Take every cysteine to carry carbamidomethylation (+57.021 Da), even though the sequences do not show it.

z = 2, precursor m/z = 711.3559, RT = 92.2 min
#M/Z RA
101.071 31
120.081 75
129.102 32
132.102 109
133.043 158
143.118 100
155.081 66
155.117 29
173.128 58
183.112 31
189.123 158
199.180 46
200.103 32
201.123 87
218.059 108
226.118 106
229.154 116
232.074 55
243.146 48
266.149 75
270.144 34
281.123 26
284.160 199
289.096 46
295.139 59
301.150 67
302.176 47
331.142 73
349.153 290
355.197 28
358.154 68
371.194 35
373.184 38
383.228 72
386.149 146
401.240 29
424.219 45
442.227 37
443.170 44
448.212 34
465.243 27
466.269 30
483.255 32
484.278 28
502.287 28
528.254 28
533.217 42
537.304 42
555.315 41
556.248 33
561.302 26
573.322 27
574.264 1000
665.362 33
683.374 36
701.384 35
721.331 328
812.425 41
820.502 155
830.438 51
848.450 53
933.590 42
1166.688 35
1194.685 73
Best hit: LSTVTAQFPGACGL
Match confidence: 0.99
Elemental formula: C62H100N16O20S | Monoisotopic mass: 1420.7021 Da | Explained intensity: 71% | Protein: TAR DNA-binding protein 43 (TARDBP, Q13148) | Precursor neutral mass: 1420.697 Da | Order not shown by the fragments: L1-S2, T3-V4, P9-A11
Fragment annotation: y1 at 132.10; y2 at 189.12; y3 at 349.15; y6 at 574.26; y7 at 721.33; b2 at 201.12; b4 at 401.24; b5 at 502.29; b6 at 573.32; b7 at 701.38; b8 at 848.45; y3-H2O at 331.14; b2-H2O at 183.11; b3-H2O at 284.16; b4-H2O at 383.23; b5-H2O at 484.28; b6-H2O at 555.32; b7-H2O at 683.37; b8-H2O at 830.44; a2 at 173.13; internal-PG at 155.08; internal-AQ at 200.10; internal-CG at 218.06; internal-PGA at 226.12; internal-AC at 232.07; internal-GAC at 289.10; internal-TAQ at 301.15; internal-QFP at 373.18; internal-PGAC at 386.15; internal-PGACG at 443.17; imm(Q) at 101.07; imm(F) at 120.08; imm(C(cam)) at 133.04

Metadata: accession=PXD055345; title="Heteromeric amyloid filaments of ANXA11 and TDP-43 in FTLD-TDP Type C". Origin (species): Homo sapiens. Digestion: chymotrypsin. Spectra were recorded on Q Exactive Plus using HCD fragmentation.